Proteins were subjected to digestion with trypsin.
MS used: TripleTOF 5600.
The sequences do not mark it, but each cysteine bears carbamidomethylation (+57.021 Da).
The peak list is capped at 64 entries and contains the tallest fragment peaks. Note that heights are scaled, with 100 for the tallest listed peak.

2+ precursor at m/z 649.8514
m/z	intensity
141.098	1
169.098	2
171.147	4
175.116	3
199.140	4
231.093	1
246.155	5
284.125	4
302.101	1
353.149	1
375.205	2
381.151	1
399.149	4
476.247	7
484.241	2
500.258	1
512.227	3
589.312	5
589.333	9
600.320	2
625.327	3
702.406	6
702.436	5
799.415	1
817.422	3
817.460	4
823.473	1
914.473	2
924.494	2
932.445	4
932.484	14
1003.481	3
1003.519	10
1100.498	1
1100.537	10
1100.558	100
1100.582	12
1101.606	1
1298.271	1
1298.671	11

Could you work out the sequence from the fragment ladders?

With a charge of 2+, the precursor at m/z 649.8514 amounts to 1297.688 Da as a neutral molecule.

Start at 19.018 (water plus a proton) and follow the y series from the C-terminus:
y1 175.116: +156.098 = R
y2 246.155: +71.039 = A
y3 375.205: +129.050 = E
y4 476.247: +101.042 = T
y5 589.333: +113.086 = L/I
y6 702.406: +113.073 = L/I
y? 1100.558: +398.152 = a gap, not read here
The last y ion falls 198.14 short of MH+, which corresponds to a gap consistent with V + V

These steps get as far as [gap 198.14][gap 398.152]LLTEAR, leaving the gaps open. I and L are not distinguished.

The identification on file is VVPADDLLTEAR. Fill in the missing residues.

Gap 198.14 -> VV (198.137)
Gap 398.152 -> PADD (398.144)
Peptide mass: 1297.688 Da (calculated).

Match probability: 99%
Fragment annotation: 169.098 = internal PA | 171.147 = a2 | 175.116 = y1 | 246.155 = y2 | 284.125 = internal PAD | 302.101 = internal ADD | 375.205 = y3 | 399.149 = internal PADD | 476.247 = y4 | 589.333 = y5 | 600.320 = y11++ | 702.406 = y6 | 799.415 = y7-H2O | 914.473 = y8-H2O | 924.494 = b9 | 932.484 = y8 | 1003.519 = y9 | 1100.558 = y10